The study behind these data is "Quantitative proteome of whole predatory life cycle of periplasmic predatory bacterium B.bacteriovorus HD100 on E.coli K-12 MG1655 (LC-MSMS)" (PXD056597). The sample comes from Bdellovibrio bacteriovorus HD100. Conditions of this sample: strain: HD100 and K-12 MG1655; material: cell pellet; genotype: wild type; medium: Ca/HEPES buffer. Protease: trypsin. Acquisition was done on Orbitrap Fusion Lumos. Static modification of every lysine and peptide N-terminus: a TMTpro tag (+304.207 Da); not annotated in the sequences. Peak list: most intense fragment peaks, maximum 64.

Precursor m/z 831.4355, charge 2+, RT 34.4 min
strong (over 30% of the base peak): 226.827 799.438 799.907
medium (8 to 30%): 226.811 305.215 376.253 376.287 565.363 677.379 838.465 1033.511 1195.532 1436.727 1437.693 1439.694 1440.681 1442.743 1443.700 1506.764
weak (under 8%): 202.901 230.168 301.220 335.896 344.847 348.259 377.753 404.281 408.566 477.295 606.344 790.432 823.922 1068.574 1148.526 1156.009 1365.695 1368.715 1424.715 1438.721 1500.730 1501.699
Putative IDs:
#1 ATEAM[Oxidation]SADNK | good, 90%
PTMs: oxidation on M5 | Molecular formula: C56[13C]14H118N14[15N]4O25S | Calculated monoisotopic mass: 1660.8587 Da | Precursor mass error: -1.4 ppm | Explained intensity: 31% | Species: Bdellovibrio bacteriovorus | Stretches of unproven order: S6-D8, N9-K10
Ion assignments: 565.36 -> y(2), 838.47 -> y(5), 376.25 -> b(1), 477.30 -> b(2), 606.34 -> b(3), 677.38 -> b(4), 1033.51 -> b(8)-CH4SO, 348.26 -> a(1), 799.44 -> prec-CH4SO++, 305.22 -> whole tag